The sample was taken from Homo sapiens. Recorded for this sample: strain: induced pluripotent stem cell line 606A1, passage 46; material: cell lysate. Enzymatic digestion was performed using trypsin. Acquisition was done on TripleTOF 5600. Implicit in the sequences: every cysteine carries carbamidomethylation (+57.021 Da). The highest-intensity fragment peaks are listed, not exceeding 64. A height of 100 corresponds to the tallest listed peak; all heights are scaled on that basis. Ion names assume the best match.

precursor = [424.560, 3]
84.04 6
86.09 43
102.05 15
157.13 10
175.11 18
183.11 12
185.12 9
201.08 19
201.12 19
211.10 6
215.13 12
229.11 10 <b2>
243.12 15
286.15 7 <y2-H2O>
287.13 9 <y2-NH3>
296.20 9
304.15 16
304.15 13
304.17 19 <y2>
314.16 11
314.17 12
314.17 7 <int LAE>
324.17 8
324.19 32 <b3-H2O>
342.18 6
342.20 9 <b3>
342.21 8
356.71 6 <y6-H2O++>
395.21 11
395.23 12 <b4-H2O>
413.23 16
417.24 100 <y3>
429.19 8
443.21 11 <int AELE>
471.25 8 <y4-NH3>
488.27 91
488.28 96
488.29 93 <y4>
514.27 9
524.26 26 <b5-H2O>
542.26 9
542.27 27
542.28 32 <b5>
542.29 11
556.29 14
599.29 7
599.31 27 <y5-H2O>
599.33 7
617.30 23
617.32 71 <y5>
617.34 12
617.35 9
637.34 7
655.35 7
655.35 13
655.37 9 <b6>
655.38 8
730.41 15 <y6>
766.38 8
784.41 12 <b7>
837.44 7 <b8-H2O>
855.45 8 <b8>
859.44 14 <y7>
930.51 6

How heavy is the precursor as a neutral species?
Result 1270.658 Da; calc: (m/z − 1.00728) × 3.

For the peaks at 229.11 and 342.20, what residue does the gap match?
The step is 113.09; leucine or isoleucine (L/I) has residue mass 113.08 and matches it.

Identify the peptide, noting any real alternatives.
EVLAELEALER [confident]

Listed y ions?
y2, y3, y4, y5, y6 and y7.